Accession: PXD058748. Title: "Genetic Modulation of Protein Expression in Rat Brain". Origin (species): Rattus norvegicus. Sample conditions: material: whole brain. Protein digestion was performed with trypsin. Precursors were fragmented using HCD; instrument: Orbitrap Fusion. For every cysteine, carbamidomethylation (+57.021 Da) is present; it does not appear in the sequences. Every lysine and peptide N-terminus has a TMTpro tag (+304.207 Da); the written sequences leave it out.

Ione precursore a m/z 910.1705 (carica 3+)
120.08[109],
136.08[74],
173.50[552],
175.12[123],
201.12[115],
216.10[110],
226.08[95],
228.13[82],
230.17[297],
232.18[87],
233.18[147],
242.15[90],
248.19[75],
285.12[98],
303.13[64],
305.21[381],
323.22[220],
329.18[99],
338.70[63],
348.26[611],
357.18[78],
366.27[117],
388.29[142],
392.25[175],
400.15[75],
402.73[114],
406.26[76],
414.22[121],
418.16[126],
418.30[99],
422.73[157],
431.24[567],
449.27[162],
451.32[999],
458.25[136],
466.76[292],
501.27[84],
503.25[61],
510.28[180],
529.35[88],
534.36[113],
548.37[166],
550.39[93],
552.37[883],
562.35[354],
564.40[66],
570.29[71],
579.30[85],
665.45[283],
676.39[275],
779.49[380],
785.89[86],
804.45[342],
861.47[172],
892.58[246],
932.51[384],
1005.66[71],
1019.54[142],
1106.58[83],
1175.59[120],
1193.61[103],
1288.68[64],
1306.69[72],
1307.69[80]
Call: SGLNQGASSSLQSSDILNLTK, confident, 99%
Formula: C103[13C]14H200N28[15N]4O41 | Theoretical neutral mass: 2727.4900 Da | Mass error: -0.1 ppm | Cleavages seen: 17 of 20 | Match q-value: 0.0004 | Measured neutral mass: 2727.490 Da
Fragment ions:
201.12 → int SL
216.10 → int QS
228.13 → int LN
242.15 → int LQ
285.12 → int QSS-H2O
303.13 → int QSS
305.21 → tag ion
329.18 → int SLQ
392.25 → b1
418.16 → int QSSD
449.27 → b2
451.32 → y1
534.36 → a3
552.37 → y2
562.35 → b3
665.45 → y3
676.39 → b4
779.49 → y4
804.45 → b5
861.47 → b6
892.58 → y5
932.51 → b7
1005.66 → y6
1019.54 → b8
1106.58 → b9
1175.59 → b10-H2O
1193.61 → b10
1288.68 → b11-H2O
1306.69 → b11
1307.69 → b11 isotope